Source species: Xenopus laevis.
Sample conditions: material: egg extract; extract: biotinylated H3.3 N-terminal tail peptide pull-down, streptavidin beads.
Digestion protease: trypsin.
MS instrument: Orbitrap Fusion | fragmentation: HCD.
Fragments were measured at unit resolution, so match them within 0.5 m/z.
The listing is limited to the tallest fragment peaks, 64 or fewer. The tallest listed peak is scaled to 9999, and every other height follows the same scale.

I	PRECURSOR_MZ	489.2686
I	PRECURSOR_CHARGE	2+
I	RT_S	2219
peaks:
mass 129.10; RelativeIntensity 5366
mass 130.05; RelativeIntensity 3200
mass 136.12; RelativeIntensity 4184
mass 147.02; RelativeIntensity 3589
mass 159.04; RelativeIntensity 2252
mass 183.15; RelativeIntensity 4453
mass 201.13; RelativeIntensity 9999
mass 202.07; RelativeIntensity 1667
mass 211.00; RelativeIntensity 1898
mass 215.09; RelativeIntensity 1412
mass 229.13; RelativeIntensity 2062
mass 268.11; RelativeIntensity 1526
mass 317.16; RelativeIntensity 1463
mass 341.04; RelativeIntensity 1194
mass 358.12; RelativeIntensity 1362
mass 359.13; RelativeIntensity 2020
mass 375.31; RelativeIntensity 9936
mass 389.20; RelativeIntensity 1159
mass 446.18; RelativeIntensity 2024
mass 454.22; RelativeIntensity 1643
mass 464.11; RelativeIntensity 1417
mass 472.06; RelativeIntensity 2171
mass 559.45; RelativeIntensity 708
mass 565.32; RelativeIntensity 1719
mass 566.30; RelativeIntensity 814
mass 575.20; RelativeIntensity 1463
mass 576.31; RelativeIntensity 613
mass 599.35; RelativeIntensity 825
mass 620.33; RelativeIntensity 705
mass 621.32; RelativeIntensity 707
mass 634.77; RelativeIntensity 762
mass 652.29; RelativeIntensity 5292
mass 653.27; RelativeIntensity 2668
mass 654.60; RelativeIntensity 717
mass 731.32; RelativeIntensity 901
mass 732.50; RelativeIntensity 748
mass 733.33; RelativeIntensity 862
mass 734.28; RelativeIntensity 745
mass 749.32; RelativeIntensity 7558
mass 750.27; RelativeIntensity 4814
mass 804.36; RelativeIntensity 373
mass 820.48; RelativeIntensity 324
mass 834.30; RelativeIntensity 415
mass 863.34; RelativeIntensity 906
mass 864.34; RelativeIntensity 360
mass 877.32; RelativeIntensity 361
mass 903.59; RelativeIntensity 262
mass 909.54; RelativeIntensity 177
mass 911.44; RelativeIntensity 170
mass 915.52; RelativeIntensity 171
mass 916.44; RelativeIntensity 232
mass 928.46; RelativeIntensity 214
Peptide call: EVPSTFGIK
Conf.: secure
Runners-up: none found
Molecular formula: C45H72N10O14
Share of listed intensity explained: 55%
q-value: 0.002
Taxon: Xenopus laevis
Neutral mass: 976.523 Da
Ion assignments:
y1-18 129.10
y1 147.02
a2 201.13
b2-18 211.00
b2 229.13
y3 317.16
y7^2+ 375.31
y4-18 446.18
y4 464.11
y5 565.32
y5 13C 566.30
y6 652.29
y6 13C 653.27
y7-18 731.32
y7 749.32